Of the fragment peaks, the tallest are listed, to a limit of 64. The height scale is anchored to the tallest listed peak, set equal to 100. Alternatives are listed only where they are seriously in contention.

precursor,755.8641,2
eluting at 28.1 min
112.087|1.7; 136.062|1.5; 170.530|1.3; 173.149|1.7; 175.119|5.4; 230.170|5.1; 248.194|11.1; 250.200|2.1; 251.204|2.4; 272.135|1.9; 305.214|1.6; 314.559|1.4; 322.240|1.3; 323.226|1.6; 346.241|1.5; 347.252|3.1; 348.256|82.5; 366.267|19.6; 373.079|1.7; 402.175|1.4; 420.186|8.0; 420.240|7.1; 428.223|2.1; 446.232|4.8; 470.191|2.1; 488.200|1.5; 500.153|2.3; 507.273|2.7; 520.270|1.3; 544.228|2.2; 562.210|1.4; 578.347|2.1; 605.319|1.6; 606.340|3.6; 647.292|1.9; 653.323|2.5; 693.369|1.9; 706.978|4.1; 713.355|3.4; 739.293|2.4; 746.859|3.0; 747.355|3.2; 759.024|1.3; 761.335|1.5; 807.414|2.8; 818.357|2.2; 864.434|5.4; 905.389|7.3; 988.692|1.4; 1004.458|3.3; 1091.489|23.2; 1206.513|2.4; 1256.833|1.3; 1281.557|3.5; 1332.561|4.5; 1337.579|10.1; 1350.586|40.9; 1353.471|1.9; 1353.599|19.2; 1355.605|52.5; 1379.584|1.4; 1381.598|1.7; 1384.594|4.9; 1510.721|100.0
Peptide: [TMTpro]-DSVSGGGPC[Carbamidomethyl]TNR
Confidence: very high
PTMs: a TMTpro tag on the N-terminus and carbamidomethylation on C9 | Share of listed intensity explained: 36% | Cleavages seen: 8 of 11 | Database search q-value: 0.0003 | Source protein: Glutamate receptor ionotropic, NMDA 2B (Grin2b, Q00960) | Neutral mass: 1509.714 Da | Stretches of unproven order: P8-N11
Identified fragments: 1510.72 [parent] | 1091.49 [y11] | 905.39 [y9] | 420.24 [b1] | 175.12 [y1] | 864.43 [b7] | 606.34 [b3] | 1004.46 [y10] | 747.36 [parent-NH3 2+] | 746.86 [parent-H2O 2+] | 807.41 [b6] | 507.27 [b2] | 818.36 [y8] | 578.35 [a3] | 272.14 [y2-NH3] | 647.29 [y5] | 693.37 [b4] | 112.09 [imm R-NH3] | 305.21 [whole tag] | 761.34 [y7]

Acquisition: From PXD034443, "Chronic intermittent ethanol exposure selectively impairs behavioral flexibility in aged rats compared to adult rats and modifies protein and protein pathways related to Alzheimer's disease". The sample analysed here came from Rattus norvegicus. Experimental condition: material: hippocampus; time: aged (70 weeks old at start); extract: phosphopeptide enrichment; tmt mix: ethanol gavage and water gavage rats; fraction: 5. For digestion, trypsin was used. MS used: Q Exactive HF.